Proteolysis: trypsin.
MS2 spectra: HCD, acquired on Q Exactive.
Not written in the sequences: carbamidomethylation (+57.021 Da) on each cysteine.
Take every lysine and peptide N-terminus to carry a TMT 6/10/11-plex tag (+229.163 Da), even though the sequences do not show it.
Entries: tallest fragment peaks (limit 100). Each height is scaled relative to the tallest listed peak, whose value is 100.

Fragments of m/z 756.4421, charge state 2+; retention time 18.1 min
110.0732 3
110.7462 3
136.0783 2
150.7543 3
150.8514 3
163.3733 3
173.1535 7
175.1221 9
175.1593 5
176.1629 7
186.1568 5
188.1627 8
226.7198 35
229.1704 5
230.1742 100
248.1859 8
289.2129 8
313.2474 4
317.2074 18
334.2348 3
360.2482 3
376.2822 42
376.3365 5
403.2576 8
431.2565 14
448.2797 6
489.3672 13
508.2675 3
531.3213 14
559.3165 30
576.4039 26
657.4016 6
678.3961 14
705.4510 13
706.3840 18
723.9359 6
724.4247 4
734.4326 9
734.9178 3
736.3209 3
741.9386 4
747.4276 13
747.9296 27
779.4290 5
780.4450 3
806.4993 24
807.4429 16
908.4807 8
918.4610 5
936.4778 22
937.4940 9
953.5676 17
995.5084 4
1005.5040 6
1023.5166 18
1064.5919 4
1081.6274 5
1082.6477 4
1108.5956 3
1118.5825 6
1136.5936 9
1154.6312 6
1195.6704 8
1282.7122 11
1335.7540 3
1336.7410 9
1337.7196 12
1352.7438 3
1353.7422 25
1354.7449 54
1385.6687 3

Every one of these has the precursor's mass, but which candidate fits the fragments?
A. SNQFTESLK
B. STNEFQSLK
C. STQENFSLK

The answer is A. Matching the b and y ions to the spectrum gives 16 for A, 8 for B and 8 for C.

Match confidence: confident, 99%
Fragment ions: [(230.1742, "intact tag"), (289.2129, "a(1)"), (317.2074, "b(1)"), (376.2822, "y(1)"), (403.2576, "a(2)"), (431.2565, "b(2)"), (489.3672, "y(2)"), (531.3213, "a(3)"), (559.3165, "b(3)"), (576.4039, "y(3)"), (678.3961, "a(4)"), (705.4510, "y(4)"), (706.3840, "b(4)"), (747.4276, "precursor-H2O²⁺"), (747.9296, "precursor-NH3²⁺"), (779.4290, "a(5)"), (780.4450, "a(5)+i"), (806.4993, "y(5)"), (807.4429, "b(5)"), (908.4807, "a(6)"), (918.4610, "b(6)-H2O"), (936.4778, "b(6)"), (937.4940, "b(6)+i"), (953.5676, "y(6)"), (995.5084, "a(7)"), (1005.5040, "b(7)-H2O"), (1023.5166, "b(7)"), (1064.5919, "y(7)-NH3"), (1081.6274, "y(7)"), (1082.6477, "y(7)+i"), (1108.5956, "a(8)"), (1118.5825, "b(8)-H2O"), (1136.5936, "b(8)"), (1195.6704, "y(8)")]